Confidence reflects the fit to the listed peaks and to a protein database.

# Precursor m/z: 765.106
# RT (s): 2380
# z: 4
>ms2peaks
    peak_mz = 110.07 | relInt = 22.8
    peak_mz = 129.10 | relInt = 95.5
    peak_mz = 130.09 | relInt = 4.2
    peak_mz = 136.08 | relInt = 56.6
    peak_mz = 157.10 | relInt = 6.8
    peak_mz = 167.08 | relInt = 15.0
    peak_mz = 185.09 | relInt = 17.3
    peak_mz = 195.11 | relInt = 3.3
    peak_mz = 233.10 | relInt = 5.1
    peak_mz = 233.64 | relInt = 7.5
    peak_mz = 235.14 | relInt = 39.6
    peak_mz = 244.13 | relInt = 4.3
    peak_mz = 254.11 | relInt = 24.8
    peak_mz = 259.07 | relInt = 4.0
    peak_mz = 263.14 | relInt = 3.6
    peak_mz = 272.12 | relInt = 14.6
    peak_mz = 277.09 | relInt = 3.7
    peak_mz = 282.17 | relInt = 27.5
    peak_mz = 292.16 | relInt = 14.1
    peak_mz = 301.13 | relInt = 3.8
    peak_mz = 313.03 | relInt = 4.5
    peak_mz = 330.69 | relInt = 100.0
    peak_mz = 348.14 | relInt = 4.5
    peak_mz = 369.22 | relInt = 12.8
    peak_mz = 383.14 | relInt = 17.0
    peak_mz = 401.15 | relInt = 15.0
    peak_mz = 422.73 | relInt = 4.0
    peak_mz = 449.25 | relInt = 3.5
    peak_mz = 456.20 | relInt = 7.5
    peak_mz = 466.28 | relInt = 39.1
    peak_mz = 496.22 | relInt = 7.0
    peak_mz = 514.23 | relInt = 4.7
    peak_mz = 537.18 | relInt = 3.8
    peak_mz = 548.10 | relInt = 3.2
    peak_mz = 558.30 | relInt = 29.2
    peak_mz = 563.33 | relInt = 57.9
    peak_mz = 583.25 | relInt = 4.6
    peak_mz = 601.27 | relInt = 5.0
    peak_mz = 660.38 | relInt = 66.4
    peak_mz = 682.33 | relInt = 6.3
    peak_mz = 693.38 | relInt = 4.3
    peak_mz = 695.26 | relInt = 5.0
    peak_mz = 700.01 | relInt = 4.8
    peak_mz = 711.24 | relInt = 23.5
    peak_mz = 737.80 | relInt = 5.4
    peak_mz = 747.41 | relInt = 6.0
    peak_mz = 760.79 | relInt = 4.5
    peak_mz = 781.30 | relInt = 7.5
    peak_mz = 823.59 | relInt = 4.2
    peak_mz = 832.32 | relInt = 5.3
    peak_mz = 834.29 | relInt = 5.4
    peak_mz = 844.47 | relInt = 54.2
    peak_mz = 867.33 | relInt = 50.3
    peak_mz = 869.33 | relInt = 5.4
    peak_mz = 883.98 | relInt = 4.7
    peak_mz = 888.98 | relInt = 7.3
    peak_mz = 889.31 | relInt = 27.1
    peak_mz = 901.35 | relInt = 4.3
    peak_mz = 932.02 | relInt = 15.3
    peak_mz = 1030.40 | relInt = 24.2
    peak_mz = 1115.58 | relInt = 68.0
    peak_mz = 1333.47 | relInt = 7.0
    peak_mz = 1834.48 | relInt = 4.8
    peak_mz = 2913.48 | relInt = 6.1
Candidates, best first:
1) EMASLSVETQSTSSEEM[Oxidation]VPSSPSPPPPPR [strong]
PTMs: oxidation on M17
Chemical formula: C127H205N33O50S2
Calculated mass: 3056.3954 Da
Matched intensity: 55%
Protein: Retinoic acid receptor gamma (RARG, P13631)
Organism: Homo sapiens
Observed mass: 3056.395 Da
Residues the ladder does not order: E1-A3, S4-V18, P19-S21, P27-R29
Fragment ions:
- internal-PS-CO, 157.10
- internal-PS-H2O, 167.08
- internal-PS, 185.09
- internal-PP, 195.11
- a2+, 233.10
- y4++, 233.64
- internal-PSS-H2O, 254.11
- internal-EM[Oxidation]-H2O, 259.07
- internal-PSS, 272.12
- internal-EM[Oxidation], 277.09
- y5++, 282.17
- internal-PPP, 292.16
- y6++, 330.69
- y3+, 369.22
- b4-H2O+, 401.15
- y8++, 422.73
- y4-NH3+, 449.25
- y4+, 466.28
- b5-H2O+, 514.23
- y11++, 558.30
- y5+, 563.33
- b6-H2O+, 601.27
- y6+, 660.38
- y26++++, 682.33
- y7+, 747.41
- y8+, 844.47
- y11+, 1115.58

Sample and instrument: Organism of origin: Homo sapiens. The protease here was trypsin. Fragmentation used: HCD.